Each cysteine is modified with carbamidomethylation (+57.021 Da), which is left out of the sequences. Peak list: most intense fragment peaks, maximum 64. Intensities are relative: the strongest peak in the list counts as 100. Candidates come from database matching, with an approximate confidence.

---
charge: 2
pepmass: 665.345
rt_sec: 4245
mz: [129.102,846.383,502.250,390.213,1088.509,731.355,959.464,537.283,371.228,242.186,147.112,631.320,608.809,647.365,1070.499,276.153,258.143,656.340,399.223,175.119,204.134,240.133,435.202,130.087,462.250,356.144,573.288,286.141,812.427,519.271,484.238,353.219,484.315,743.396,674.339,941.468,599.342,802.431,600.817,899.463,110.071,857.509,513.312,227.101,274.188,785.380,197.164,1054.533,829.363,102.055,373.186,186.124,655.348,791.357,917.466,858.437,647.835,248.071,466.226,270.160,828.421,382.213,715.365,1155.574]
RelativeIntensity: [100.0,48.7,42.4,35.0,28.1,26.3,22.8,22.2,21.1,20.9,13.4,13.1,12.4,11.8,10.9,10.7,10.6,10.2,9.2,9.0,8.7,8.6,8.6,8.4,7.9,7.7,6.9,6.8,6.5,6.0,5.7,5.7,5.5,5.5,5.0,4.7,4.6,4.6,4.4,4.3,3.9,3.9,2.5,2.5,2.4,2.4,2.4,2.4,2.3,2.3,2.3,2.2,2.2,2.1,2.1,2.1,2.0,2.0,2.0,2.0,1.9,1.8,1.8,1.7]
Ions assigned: y1 at 147.112; y2 at 276.153; y4 at 502.250; y5 at 573.288; y6 at 674.339; y7 at 731.355; y8 at 846.383; y9 at 959.464; y10 at 1088.509; y11(2+) at 608.809; b2 at 242.186; b3 at 371.228; b4 at 484.315; b5 at 599.342; b10 at 1054.533; y1-18 at 129.102; y1-17 at 130.087; y2-18 at 258.143; y4-18 at 484.238; y8-17 at 829.363; y10-18 at 1070.499; b3-18 at 353.219; parent-18(2+) at 656.340; internal PE at 227.101; internal LN[Deamidated]G at 286.141; internal PEE at 356.144; immonium E at 102.055
Possible sequences:
* LKELN[Deamidated]GTAPEEK - 99%
Modifications: deamidation on N5; Matched intensity: 67%; Bonds covered: 10 of 11; Protein: Phospholipase A-2-activating protein (PLAA, Q9Y263); Protein positions: 555-566; Order not fixed by the main ion series: P9-E10

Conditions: The material is from Homo sapiens. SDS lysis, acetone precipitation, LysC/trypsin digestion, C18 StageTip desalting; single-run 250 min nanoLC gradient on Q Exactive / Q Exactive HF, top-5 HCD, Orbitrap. The sample: material: cell line; strain: PEO4. Proteins were digested with trypsin. Fragmentation used: HCD.